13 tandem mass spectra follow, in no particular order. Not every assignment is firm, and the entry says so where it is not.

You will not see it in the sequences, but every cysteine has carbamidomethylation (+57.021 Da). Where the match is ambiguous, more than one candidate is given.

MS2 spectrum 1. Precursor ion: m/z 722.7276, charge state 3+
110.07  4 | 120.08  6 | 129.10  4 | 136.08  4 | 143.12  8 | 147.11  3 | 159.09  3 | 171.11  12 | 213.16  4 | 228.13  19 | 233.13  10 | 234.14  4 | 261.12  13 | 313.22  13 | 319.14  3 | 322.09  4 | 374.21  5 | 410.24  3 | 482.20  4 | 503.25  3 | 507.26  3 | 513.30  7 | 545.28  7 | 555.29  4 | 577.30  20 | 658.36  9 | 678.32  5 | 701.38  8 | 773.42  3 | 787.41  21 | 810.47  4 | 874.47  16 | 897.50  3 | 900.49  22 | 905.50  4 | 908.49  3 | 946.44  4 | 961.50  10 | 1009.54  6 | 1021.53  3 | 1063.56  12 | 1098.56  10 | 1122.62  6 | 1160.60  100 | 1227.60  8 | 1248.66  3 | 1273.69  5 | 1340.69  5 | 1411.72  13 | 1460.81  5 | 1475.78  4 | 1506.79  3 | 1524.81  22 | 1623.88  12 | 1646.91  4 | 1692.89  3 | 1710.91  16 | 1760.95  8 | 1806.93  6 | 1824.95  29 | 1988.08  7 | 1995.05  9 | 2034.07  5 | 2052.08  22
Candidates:
1. LGGLNSVLAIEHSPSIPM[Oxidation]VSK selected as M+1, 0.98
Source protein: AGO4-1 (Q2LFC2)
Observed mass: 2165.161 Da (M+1 peak)
Peak assignments:
  110.07 immonium H
  129.10 y1-H2O
  143.12 a2
  147.11 y1
  171.11 b2
  213.16 internal VL
  228.13 b3
  234.14 y2
  513.30 y5-CH4SO
  577.30 y5
  810.47 y8-CH4SO
  874.47 y8
  897.50 y9-CH4SO
  961.50 y9
  1098.56 y10
  1227.60 y11
  1273.69 b13-H2O
  1340.69 y12
  1411.72 y13
  1460.81 y14-CH4SO
  1475.78 b15
  1506.79 y14-H2O
  1524.81 y14
  1623.88 y15
  1646.91 y16-CH4SO
  1692.89 y16-H2O
  1710.91 y16
  1760.95 y17-CH4SO
  1806.93 y17-H2O
  1824.95 y17
  1988.08 y20-CH4SO
  1995.05 y19
  2034.07 y20-H2O
  2052.08 y20

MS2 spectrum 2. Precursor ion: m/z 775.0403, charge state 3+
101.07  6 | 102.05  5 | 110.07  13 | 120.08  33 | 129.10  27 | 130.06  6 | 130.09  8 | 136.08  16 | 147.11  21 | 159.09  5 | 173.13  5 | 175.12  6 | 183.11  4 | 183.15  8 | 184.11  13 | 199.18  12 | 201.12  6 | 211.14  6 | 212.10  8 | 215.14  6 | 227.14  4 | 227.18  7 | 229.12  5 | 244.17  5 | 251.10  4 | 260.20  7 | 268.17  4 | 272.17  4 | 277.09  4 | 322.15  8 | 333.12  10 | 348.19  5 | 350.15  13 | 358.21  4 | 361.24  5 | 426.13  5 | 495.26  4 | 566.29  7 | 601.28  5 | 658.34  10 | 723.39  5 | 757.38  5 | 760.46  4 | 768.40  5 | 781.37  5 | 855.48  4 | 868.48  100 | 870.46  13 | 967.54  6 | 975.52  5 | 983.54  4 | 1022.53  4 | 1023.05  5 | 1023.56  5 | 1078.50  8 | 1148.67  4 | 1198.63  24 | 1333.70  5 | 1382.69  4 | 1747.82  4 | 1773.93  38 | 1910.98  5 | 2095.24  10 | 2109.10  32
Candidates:
1. DYM[Oxidation]ESIGDSLDLVPIAAFHGR selected as M+1, 0.70
Observed mass: 2322.099 Da (M+1 peak)
Peak assignments:
  102.05 immonium E
  110.07 immonium H
  120.08 immonium F
  136.08 immonium Y
  175.12 y1
  251.10 a2
  426.13 b3
  658.34 y6
  868.48 y8
  967.54 y9

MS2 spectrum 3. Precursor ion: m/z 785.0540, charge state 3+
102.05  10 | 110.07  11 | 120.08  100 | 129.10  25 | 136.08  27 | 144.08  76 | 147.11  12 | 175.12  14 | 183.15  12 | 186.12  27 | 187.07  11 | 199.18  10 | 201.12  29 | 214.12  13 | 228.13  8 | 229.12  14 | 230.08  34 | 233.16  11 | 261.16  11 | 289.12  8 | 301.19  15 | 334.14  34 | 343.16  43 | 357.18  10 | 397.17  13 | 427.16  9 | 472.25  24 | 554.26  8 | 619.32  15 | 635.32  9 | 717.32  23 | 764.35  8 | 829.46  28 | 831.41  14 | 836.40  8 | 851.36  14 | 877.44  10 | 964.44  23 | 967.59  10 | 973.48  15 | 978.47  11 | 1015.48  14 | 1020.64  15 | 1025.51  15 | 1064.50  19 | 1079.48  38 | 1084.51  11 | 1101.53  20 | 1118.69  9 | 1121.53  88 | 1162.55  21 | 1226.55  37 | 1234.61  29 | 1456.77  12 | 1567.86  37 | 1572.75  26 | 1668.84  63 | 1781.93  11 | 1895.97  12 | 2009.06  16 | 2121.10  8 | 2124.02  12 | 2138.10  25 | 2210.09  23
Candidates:
1. DITDLEKEIAM[Oxidation]LEAENTASSR selected as M+1, 0.30
Observed mass: 2352.140 Da (M+1 peak)
Peak assignments:
  102.05 immonium E
  175.12 y1
  201.12 a2
  229.12 b2
  635.32 y6
  764.35 y7
  964.44 y9
  2124.02 y19

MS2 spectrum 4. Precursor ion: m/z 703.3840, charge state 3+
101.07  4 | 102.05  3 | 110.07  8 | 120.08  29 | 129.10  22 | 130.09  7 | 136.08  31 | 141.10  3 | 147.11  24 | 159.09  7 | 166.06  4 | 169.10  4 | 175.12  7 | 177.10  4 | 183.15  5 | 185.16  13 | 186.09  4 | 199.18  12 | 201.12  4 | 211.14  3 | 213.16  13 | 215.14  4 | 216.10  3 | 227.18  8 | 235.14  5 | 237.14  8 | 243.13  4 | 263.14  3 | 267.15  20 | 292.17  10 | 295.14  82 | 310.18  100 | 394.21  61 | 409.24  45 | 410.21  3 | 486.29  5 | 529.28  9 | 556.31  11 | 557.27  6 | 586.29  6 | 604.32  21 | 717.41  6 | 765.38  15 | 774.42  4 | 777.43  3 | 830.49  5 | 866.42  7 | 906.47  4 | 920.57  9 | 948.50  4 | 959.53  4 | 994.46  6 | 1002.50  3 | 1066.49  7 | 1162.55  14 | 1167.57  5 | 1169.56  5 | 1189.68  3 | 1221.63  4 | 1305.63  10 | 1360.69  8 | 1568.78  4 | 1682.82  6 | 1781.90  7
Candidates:
1. VLIVNTNSGGHAVIGFYFAK selected as M+1, 0.60
Observed mass: 2107.130 Da (M+1 peak)
Peak assignments:
  110.07 immonium H
  120.08 immonium F
  129.10 y1-H2O
  130.09 y1-NH3
  136.08 immonium Y
  147.11 y1
  185.16 a2
  201.12 y2-NH3
  213.16 b2
  1568.78 y15
  1682.82 y16
  1781.90 y17

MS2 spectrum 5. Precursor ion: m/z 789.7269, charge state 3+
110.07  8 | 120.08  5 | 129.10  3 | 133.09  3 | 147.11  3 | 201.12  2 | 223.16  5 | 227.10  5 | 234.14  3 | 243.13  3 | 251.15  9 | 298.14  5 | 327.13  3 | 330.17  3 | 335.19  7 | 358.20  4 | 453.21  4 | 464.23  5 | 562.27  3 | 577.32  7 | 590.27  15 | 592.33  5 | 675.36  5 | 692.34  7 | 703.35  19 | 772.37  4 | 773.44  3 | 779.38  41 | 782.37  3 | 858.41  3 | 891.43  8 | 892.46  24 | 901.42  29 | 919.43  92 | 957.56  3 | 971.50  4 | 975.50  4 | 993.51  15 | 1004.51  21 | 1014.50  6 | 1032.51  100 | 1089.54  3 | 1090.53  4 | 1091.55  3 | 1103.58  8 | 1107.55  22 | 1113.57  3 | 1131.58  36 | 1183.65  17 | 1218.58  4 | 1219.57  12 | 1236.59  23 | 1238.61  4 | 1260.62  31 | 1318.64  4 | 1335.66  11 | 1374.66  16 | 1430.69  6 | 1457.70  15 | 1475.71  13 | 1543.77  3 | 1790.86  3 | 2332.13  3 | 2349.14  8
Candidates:
1. HLSDHLSELVENTISDLETSK, 0.75
Observed mass: 2366.159 Da
Peak assignments:
  110.07 immonium H
  129.10 y1-H2O
  147.11 y1
  201.12 internal LS
  223.16 a2
  234.14 y2
  243.13 internal EL
  251.15 b2
  330.17 internal LSE
  335.19 y3
  453.21 b4
  464.23 y4
  562.27 a5
  577.32 y5
  590.27 b5
  675.36 a6
  692.34 y6
  703.35 b6
  772.37 b7-H2O
  779.38 y7
  891.43 a8
  892.46 y8
  901.42 b8-H2O
  919.43 b8
  975.50 y9-H2O
  993.51 y9
  1004.51 a9
  1014.50 b9-H2O
  1032.51 b9
  1089.54 y10-H2O
  1090.53 y10-NH3
  1103.58 a10
  1107.55 y10
  1113.57 b10-H2O
  1131.58 b10
  1218.58 y11-H2O
  1219.57 y11-NH3
  1236.59 y11
  1260.62 b11
  1318.64 y12-NH3
  1335.66 y12
  1374.66 b12
  1457.70 b13-H2O
  1475.71 b13
  1790.86 b16

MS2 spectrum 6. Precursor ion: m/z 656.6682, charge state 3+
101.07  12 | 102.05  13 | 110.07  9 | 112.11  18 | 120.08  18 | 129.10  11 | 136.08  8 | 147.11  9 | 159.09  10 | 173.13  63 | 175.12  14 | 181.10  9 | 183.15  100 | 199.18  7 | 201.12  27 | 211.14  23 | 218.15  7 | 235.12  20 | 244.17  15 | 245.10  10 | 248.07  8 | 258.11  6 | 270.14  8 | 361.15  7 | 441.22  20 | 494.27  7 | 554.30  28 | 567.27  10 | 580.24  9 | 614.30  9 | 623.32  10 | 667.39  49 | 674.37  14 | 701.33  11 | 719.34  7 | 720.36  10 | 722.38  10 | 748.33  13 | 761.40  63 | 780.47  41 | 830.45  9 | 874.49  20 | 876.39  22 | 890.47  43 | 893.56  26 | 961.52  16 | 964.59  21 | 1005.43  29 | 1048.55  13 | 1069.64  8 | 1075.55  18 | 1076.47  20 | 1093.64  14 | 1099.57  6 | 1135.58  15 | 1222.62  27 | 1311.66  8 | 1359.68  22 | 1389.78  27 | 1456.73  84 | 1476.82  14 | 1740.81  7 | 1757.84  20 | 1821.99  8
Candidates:
1. TVSCIASLSSSLSDDLLAK selected as M+1, 0.90
Observed mass: 1966.983 Da (M+1 peak)
Peak assignments:
  129.10 y1-H2O
  147.11 y1
  173.13 a2
  201.12 b2
  218.15 y2
  270.14 b3-H2O
  361.15 internal SCI
  614.30 b6-H2O
  674.37 y6
  701.33 b7-H2O
  719.34 b7
  761.40 y7
  874.49 y8
  961.52 y9
  1048.55 y10
  1135.58 y11

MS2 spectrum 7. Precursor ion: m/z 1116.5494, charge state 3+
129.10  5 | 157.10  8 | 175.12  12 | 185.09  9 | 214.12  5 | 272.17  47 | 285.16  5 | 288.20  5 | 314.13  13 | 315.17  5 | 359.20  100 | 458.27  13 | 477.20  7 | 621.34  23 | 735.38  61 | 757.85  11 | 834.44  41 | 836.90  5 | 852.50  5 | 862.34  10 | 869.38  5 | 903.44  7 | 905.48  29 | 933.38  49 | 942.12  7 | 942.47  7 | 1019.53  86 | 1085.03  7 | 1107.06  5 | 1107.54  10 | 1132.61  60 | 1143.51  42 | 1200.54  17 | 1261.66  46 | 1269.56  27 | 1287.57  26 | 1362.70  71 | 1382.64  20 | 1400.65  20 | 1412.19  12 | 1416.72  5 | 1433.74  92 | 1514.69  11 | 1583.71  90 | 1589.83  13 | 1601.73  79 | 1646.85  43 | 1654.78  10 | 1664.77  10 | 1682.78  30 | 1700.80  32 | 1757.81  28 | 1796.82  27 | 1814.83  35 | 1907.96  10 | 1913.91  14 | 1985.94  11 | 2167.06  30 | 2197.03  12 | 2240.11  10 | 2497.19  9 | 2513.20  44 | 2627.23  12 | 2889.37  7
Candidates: no peptide assigned
Observed mass: 3346.626 Da

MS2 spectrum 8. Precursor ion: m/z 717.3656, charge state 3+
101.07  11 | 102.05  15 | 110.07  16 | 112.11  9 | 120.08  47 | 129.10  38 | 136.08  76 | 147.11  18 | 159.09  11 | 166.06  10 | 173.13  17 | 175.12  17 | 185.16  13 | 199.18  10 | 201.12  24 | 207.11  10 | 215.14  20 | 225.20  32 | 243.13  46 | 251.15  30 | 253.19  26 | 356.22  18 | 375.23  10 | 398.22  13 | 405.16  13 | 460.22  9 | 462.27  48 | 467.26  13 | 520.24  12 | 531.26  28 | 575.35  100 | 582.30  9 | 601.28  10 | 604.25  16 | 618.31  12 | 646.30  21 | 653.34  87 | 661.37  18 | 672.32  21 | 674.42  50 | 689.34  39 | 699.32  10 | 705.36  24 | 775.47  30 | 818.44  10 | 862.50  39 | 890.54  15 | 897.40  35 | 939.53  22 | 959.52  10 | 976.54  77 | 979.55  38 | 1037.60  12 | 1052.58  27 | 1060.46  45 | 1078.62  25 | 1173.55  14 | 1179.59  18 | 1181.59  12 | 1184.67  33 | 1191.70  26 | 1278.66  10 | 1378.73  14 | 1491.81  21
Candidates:
1. YKEAFEEYINSTVLSSLR selected as M+1, 0.98
Source protein: Cullin-1 (cul1A, Q711G8)
Observed mass: 2149.075 Da (M+1 peak)
Peak assignments:
  102.05 immonium E
  120.08 immonium F
  136.08 immonium Y
  175.12 y1
  375.23 y3
  462.27 y4
  575.35 y5
  674.42 y6
  775.47 y7
  862.50 y8
  897.40 b7
  976.54 y9
  1060.46 b8
  1173.55 b9

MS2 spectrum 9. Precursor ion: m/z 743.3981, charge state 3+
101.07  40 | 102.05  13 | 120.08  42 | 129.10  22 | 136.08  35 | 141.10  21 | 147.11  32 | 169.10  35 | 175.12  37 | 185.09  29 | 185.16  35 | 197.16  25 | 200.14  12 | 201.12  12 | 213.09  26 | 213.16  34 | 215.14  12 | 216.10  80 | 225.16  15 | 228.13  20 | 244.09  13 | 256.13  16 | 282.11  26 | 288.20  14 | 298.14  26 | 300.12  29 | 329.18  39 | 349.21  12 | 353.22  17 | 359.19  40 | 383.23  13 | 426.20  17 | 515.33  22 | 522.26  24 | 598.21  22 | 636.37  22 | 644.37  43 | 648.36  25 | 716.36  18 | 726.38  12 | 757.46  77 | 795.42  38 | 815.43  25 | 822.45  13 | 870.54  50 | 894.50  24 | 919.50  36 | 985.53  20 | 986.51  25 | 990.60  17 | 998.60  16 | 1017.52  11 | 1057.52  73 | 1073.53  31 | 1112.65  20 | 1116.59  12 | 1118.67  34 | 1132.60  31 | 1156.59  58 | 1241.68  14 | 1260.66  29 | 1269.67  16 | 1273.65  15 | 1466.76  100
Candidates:
1. LVITGQPEQLDNPWGITAFK selected as M+1, 0.85
Observed mass: 2227.172 Da (M+1 peak)
Peak assignments:
  101.07 immonium Q
  102.05 immonium E
  120.08 immonium F
  129.10 y1-H2O
  147.11 y1
  185.16 a2
  213.16 b2
  636.37 y6
  822.45 y7
  919.50 y8

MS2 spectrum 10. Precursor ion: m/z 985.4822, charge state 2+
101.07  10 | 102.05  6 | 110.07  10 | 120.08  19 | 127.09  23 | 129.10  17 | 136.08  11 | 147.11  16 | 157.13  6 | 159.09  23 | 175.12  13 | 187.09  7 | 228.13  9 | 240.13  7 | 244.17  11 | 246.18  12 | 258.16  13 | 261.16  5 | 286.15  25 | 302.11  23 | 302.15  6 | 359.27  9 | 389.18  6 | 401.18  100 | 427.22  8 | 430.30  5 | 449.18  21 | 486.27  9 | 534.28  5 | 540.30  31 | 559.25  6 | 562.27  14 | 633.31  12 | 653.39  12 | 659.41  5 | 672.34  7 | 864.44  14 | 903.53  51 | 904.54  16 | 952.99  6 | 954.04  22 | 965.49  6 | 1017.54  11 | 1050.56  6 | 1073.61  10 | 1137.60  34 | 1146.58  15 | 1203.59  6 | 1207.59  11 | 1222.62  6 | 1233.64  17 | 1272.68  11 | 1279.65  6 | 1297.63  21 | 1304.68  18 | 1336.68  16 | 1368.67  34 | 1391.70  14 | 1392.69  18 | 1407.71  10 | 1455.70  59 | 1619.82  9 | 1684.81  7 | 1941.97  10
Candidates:
1. VWDISACSM[Oxidation]PFQTALVK selected as M+1, 0.99
Observed mass: 1968.950 Da (M+1 peak)
Peak assignments:
  101.07 immonium Q
  120.08 immonium F
  129.10 y1-H2O
  147.11 y1
  159.09 immonium W
  246.18 y2
  258.16 a2
  286.15 b2
  302.11 internal WD
  359.27 y3
  401.18 b3
  430.30 y4
  659.41 y6
  672.34 b6
  903.53 y8
  952.99 p-CH4SO++
  1050.56 y9
  1137.60 y10
  1233.64 y11-CH4SO
  1297.63 y11
  1304.68 y12-CH4SO
  1368.67 y12
  1391.70 y13-CH4SO
  1455.70 y13
  1619.82 y15-CH4SO

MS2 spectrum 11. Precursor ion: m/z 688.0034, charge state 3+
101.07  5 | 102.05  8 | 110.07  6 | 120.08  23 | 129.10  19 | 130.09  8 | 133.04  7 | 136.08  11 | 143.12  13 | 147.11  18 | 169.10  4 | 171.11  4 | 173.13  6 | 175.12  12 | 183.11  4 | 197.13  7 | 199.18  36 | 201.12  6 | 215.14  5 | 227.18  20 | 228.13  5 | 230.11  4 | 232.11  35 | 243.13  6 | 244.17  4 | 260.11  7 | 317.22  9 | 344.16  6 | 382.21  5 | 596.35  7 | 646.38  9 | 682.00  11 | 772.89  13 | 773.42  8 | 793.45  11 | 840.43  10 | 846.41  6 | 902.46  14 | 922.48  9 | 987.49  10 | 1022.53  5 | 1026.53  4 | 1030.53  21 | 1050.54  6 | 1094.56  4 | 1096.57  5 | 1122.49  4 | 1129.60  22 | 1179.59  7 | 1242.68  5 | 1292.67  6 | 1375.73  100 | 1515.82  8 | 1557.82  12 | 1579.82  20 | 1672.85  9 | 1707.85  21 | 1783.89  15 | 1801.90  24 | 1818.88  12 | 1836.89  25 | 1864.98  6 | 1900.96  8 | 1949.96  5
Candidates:
1. CVEDHKLEQEFSLEGLK selected as M+1, 0.99
Observed mass: 2060.988 Da (M+1 peak)
Peak assignments:
  101.07 immonium Q
  102.05 immonium E
  110.07 immonium H
  120.08 immonium F
  129.10 y1-H2O
  130.09 y1-NH3
  133.04 a1
  147.11 y1
  232.11 a2
  260.11 b2
  317.22 y3
  646.38 y6
  682.00 p-NH3+++
  793.45 y7
  922.48 y8
  1050.54 y9
  1122.49 b9-NH3
  1179.59 y10
  1292.67 y11
  1557.82 y13
  1672.85 y14
  1783.89 y15-H2O
  1801.90 y15
  1900.96 y16

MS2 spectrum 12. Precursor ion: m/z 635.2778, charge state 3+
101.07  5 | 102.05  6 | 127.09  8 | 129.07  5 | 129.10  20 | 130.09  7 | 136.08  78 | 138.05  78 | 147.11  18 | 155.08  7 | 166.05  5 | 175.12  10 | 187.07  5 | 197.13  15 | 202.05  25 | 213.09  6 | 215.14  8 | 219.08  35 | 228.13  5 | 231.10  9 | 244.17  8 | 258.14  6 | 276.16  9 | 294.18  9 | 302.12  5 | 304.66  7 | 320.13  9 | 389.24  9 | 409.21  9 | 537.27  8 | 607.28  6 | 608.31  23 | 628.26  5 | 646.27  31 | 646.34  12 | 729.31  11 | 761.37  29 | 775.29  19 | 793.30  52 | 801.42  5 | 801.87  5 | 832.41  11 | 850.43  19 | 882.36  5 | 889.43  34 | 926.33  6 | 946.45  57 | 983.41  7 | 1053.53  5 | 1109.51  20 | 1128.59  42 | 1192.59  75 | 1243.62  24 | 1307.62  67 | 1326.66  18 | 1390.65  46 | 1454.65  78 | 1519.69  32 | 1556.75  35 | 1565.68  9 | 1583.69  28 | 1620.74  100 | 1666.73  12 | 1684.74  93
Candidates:
1. KDADSEM[Oxidation]YGGADEQLEK selected as M+2, 0.99
Observed mass: 1902.812 Da (M+2 peak)
Peak assignments:
  101.07 immonium Q
  102.05 immonium E
  129.10 y1-H2O
  130.09 y1-NH3
  136.08 immonium Y
  147.11 y1
  258.14 y2-H2O
  276.16 y2
  389.24 y3
  628.26 b6-H2O
  646.27 b6
  646.34 y5
  729.31 b7-CH4SO
  761.37 y6
  775.29 b7-H2O
  793.30 b7
  832.41 y7
  889.43 y8
  946.45 y9
  1109.51 y10

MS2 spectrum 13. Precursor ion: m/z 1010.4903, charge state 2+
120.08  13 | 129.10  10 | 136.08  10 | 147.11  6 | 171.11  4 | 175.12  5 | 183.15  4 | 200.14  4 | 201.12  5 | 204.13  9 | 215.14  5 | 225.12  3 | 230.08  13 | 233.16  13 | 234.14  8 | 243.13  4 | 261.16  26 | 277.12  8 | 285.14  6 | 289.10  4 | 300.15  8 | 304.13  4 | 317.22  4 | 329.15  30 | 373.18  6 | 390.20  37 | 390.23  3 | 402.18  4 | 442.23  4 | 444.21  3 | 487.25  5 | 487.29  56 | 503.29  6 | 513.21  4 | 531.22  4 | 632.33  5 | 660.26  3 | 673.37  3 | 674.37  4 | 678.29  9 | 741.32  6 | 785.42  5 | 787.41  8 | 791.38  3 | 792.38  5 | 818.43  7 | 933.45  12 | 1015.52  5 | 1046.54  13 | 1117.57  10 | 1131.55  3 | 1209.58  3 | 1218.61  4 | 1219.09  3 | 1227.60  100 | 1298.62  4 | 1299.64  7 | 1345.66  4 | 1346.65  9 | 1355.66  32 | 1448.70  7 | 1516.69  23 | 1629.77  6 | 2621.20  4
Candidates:
1. IFELCGAPDEVNWPGVSK selected as M+2, 0.99
Observed mass: 2018.966 Da (M+2 peak)
Peak assignments:
  120.08 immonium F
  129.10 y1-H2O
  147.11 y1
  215.14 internal EL-CO
  225.12 internal EL-H2O
  233.16 a2
  234.14 y2
  243.13 internal EL
  261.16 b2
  277.12 internal FE
  289.10 internal CGA
  390.20 b3
  390.23 y4
  402.18 internal LCGA
  487.29 y5
  503.29 b4
  673.37 y6
  674.37 y6 M+1
  741.32 internal PDEVNW
  787.41 y7
  791.38 b7
  792.38 b7 M+1
  1015.52 y9
  1209.58 y11-H2O
  1227.60 y11
  1355.66 y13

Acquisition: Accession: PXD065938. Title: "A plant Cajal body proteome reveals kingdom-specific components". Sample species: Nicotiana benthamiana. The study isolates plant Cajal bodies from Nicotiana benthamiana leaves by fluorescence-activated nuclei and particle sorting of coilin-GFP-labelled particles and profiles them by label-free proteomics against nuclear input and negative-control samples. TurboID proximity labelling with Cajal body proteins as baits, against free TurboID, complements the isolated proteome. The deposited runs are search-engine peak list partitions, each pooling spectra from all samples of one experiment. The peptides result from digestion with trypsin. Fragment m/z values are singly charged equivalents where a charge could be assigned, and as recorded otherwise.